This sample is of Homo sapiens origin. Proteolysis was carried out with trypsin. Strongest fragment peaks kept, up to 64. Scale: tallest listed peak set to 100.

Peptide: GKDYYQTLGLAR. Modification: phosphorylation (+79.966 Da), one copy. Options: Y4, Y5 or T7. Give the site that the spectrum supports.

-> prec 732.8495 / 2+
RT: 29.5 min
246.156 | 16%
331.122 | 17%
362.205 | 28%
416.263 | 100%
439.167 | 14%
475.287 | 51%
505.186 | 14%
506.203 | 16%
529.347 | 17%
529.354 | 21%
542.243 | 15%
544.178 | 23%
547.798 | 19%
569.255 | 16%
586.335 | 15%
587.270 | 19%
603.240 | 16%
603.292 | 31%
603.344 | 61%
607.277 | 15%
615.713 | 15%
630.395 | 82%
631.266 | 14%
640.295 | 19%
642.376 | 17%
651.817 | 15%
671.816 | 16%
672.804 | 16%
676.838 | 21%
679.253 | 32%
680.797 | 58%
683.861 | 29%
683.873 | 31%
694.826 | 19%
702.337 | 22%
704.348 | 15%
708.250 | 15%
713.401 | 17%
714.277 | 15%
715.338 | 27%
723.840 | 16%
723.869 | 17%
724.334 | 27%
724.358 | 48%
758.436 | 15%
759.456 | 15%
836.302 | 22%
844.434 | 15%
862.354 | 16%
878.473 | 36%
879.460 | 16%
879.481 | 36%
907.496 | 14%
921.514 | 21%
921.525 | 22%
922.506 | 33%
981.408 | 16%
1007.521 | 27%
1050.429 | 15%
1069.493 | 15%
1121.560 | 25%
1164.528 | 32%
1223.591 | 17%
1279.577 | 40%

Ion(s) b4 at 544.178 and y8 at 921.514: match for Y4, no match for Y5. The assignment to Y4 agrees with b4 at 544.178, y6 at 630.395 and y8 at 921.514, while the assignment to T7 does not. The site is Y4, that is, GKDY[Phospho]YQTLGLAR.

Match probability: 99%
Matched peaks: 246.156 is y2; 416.263 is y4; 529.347 is y5; 630.395 is y6; 921.514 is y8; 1164.528 is y9; 1279.577 is y10; 640.295 is y10(2+); 704.348 is y11(2+); 544.178 is b4; 683.861 is precursor-98(2+); 723.840 is precursor-18(2+); 724.334 is precursor-17(2+)